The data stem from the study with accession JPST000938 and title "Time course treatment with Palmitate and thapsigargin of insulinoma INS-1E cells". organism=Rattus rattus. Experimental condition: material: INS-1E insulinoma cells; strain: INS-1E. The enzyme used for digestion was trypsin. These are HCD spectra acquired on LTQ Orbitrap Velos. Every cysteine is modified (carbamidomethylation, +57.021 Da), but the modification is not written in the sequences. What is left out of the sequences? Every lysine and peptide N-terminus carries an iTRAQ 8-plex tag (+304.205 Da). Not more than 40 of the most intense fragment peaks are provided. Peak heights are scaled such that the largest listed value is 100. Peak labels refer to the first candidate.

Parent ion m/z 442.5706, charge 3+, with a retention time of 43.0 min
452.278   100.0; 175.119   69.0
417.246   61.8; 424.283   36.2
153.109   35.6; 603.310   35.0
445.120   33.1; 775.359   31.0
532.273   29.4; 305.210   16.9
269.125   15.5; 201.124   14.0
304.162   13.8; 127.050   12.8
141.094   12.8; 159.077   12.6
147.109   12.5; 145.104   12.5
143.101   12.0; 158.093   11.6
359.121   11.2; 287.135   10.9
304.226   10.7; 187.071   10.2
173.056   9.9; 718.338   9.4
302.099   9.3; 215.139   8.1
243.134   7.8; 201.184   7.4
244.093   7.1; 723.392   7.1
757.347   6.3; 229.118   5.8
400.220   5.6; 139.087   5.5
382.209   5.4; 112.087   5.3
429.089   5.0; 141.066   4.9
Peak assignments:
m/z 175.119: y1
m/z 304.162: y2
m/z 417.246: y3
m/z 532.273: y4
m/z 603.310: y5
m/z 718.338: y6
m/z 775.359: y7
m/z 452.278: b1
m/z 723.392: b4
m/z 158.093: y1-NH3
m/z 287.135: y2-NH3
m/z 400.220: y3-NH3
m/z 757.347: y7-H2O
m/z 424.283: a1
m/z 159.077: internal DA-CO
m/z 173.056: internal GD
m/z 187.071: internal DA
m/z 201.124: internal DL-CO
m/z 215.139: internal LE-CO
m/z 229.118: internal DL
m/z 243.134: internal LE
m/z 244.093: internal GDA
m/z 302.099: internal DAD
m/z 359.121: internal GDAD
m/z 112.087: immonium R-NH3
m/z 305.210: cleaved tag
Likeliest peptide: FVGDADLER (prob. 0.99)
Modifications: only the fixed ones
Chemical formula: C51[13C]7H92N15[15N]O19
Monoisotopic mass: 1324.6930 Da
Matched intensity: 75%
Backbone bonds with an ion: 8 of 8
Source protein: Catenin delta 1 (Ctnnd1, A0ABK0LIE1)
Position in protein: 69-77
Precursor neutral mass: 1324.690 Da
Residues whose order the peaks leave open: none